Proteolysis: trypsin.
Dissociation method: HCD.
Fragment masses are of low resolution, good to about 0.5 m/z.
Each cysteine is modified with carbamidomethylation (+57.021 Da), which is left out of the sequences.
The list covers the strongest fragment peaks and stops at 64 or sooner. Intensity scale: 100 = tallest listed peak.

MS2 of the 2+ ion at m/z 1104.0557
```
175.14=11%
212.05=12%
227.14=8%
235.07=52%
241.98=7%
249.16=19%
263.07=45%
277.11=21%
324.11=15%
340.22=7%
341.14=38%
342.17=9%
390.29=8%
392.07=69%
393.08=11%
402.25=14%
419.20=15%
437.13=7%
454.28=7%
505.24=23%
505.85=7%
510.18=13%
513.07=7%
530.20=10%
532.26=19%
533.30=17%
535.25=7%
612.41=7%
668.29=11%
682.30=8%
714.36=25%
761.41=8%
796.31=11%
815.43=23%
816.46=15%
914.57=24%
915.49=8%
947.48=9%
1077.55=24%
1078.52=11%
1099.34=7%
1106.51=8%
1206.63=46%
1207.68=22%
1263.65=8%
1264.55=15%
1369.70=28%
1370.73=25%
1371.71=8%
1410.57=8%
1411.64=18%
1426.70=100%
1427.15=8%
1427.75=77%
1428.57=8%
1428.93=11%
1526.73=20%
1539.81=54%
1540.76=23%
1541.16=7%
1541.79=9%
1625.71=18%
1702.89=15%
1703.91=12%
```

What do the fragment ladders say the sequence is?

Since the precursor at m/z 1104.0557 has charge 2+, its neutral mass is 2206.097 Da.

y series, C-terminal residue first, counted from water plus a proton (19.018):
y1 175.14: +156.12 = R
y3 402.25: +227.11 = a gap that could be A + R, or K/Q + V, or L/I + N
y4 530.20: +127.95 = K/Q
y6 714.36: +184.16 = a gap that could be A + L/I, or P + S
y7 815.43: +101.07 = T
y8 914.57: +99.14 = V
y9 1077.55: +162.98 = Y
y10 1206.63: +129.08 = E
y11 1369.70: +163.07 = Y
y12 1426.70: +57.00 = G
y13 1539.81: +113.11 = L/I
y14 1702.89: +163.08 = Y
How far from the last y ion to MH+? 504.21 = an unread stretch

The b series is read from the N-terminus and starts from a proton (1.007):
b2 263.07: +262.06 = a gap that could be D + F, or D + M(+15.99), or M + M, or V + Y
b3 392.07: +129.00 = E
b4 505.24: +113.17 = L/I
b5 668.29: +163.05 = Y

These singly charged ions give only part of the sequence: <gap 262.06>ELYLGYEYVT<gap 184.16>(K/Q)<gap 227.11>R. Mass does not tell L from I, so L stands for either.

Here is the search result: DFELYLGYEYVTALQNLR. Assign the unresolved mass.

DF accounts for the 262.06 gap (calc. 262.095).
AL accounts for the 184.16 gap (calc. 184.121).
NL accounts for the 227.11 gap (calc. 227.127).
Peptide mass: 2206.095 Da (calculated).

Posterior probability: 0.99
Interpreted peaks:
175.14,y1
235.07,a2
263.07,b2
392.07,b3
393.08,b3 13C
402.25,y3
505.24,b4
530.20,y4
668.29,b5
714.36,y6
761.41,y13-18^2
815.43,y7
816.46,y7 13C
914.57,y8
915.49,y8 13C
1077.55,y9
1078.52,y9 13C
1206.63,y10
1207.68,y10 13C
1369.70,y11
1370.73,y11 13C
1426.70,y12
1539.81,y13
1540.76,y13 13C
1702.89,y14
1703.91,y14 13C